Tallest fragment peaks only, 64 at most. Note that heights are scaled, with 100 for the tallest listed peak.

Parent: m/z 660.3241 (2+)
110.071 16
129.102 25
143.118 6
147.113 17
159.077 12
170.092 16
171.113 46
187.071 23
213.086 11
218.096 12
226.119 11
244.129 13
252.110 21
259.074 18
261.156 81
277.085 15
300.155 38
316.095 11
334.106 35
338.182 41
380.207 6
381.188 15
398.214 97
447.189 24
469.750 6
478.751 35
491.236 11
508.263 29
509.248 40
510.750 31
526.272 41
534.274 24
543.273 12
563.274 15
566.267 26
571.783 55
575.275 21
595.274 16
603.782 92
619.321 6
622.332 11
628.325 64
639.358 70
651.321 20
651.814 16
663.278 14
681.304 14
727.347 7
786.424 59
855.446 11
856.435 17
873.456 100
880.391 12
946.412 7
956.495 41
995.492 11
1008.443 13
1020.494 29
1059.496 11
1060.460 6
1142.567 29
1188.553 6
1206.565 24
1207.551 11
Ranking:
1) IGEM[Oxidation]SFLQHNK, 99%
Elemental formula: C57H90N16O18S | Theoretical neutral mass: 1318.6340 Da | Error: -0.2 ppm | Bond coverage: 10 of 10 | Source protein: Vascular endothelial growth factor A, long form (VEGFA, P15692) | Residues: 297-307 | Neutral mass: 1318.634 Da | Order not fixed by the main ion series: none
Fragment ions: {"110.071": "immonium H", "129.102": "y1-H2O", "143.118": "a2", "147.113": "y1", "159.077": "GE-CO internal", "171.113": "b2", "187.071": "GE internal", "244.129": "y2-NH3", "252.110": "HN internal", "259.074": "EM[Oxidation]-H2O internal", "261.156": "y2", "277.085": "EM[Oxidation] internal", "300.155": "b3", "316.095": "GEM[Oxidation]-H2O internal", "334.106": "GEM[Oxidation] internal", "380.207": "y3-H2O", "381.188": "y3-NH3", "398.214": "y3", "447.189": "b4", "478.751": "y8-CH4SO(2+)", "508.263": "y4-H2O", "509.248": "y4-NH3", "510.750": "y8(2+)", "526.272": "y4", "543.273": "y9-CH4SO(2+)", "566.267": "y9-H2O(2+)", "571.783": "y10-CH4SO(2+)", "575.275": "y9(2+)", "595.274": "y10-NH3(2+)", "603.782": "y10(2+)", "622.332": "y5-NH3", "628.325": "p-CH4SO(2+)", "639.358": "y5", "651.321": "p-H2O(2+)", "651.814": "p-NH3(2+)", "663.278": "b6-H2O", "786.424": "y6", "855.446": "y7-H2O", "856.435": "y7-NH3", "873.456": "y7", "956.495": "y8-CH4SO", "995.492": "b9-CH4SO", "1020.494": "y8", "1059.496": "b9", "1188.553": "y10-H2O", "1206.565": "y10"}

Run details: Sample species: Homo sapiens. MS2 fragmentation method: HCD.